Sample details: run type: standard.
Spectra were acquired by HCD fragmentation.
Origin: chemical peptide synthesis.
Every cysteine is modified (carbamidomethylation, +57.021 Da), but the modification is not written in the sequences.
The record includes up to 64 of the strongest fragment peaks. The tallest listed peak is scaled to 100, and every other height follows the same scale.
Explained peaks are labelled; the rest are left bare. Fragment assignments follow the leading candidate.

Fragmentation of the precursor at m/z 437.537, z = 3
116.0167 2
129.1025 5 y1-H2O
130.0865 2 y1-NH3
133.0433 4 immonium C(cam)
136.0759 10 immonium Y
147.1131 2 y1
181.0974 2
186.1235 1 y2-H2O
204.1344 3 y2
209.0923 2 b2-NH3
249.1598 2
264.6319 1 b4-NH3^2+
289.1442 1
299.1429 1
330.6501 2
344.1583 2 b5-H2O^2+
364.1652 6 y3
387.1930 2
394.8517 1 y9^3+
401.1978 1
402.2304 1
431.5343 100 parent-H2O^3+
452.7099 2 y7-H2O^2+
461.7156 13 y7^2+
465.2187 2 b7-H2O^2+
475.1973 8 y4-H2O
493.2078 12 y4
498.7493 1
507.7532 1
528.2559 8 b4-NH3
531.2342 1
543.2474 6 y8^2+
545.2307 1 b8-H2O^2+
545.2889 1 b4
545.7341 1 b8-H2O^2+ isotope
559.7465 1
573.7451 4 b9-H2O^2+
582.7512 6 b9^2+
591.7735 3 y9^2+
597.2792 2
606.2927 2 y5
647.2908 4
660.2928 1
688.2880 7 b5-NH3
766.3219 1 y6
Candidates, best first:
1) QPYRCIECGK (prob. 99%)
PTMs: only the fixed ones | Calculated monoisotopic mass: 1309.5907 Da | Precursor neutral mass: 1309.589 Da | Residues whose order the peaks leave open: none